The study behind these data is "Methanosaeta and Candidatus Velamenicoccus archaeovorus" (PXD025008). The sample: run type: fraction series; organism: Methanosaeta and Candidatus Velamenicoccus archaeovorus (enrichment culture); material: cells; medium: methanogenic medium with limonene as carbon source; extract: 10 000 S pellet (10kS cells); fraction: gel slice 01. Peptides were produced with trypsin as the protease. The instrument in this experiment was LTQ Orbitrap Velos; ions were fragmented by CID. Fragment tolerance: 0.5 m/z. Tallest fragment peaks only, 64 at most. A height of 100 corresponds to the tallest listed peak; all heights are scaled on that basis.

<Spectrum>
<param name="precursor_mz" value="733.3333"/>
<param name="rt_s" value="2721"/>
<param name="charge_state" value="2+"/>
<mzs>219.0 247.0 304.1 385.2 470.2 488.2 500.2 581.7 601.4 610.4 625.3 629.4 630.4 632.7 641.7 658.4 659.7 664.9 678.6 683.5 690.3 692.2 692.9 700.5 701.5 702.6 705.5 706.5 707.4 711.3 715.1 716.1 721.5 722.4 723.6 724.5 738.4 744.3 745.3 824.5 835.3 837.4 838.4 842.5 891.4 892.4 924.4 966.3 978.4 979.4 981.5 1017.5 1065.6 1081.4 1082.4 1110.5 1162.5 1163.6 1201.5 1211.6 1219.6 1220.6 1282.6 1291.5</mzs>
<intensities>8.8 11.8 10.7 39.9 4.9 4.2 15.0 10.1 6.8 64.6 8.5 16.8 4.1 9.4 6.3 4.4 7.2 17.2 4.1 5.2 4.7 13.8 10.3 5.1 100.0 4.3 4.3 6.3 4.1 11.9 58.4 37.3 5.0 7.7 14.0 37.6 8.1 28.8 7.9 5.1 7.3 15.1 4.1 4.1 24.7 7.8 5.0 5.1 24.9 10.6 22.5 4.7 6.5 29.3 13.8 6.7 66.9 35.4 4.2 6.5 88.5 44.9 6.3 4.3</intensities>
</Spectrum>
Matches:
1. M[Oxidation]VGPSSFDEDPLR (99%)
PTMs: oxidation on M1
Precursor error: -2.4 ppm
Intensity explained: 61%
Cleavages seen: 10 of 12
Ions assigned: 385.2 = y_3; 500.2 = y_4; 629.4 = y_5; 744.3 = y_6; 891.4 = y_7; 978.4 = y_8; 1065.6 = y_9; 1162.5 = y_10; 581.7 = y_10++; 1219.6 = y_11; 610.4 = y_11++; 247.0 = b_2; 304.1 = b_3; 488.2 = b_5; 722.4 = b_7; 837.4 = b_8; 966.3 = b_9; 1081.4 = b_10; 1291.5 = b_12; 1201.5 = y_11-H2O; 470.2 = b_5-H2O; 219.0 = a_2; 724.5 = precursor-H2O++; 630.4 = y_5 isotope; 745.3 = y_6 isotope; 838.4 = b_8 isotope; 892.4 = y_7 isotope; 979.4 = y_8 isotope; 1082.4 = b_10 isotope; 1163.6 = y_10 isotope; 1220.6 = y_11 isotope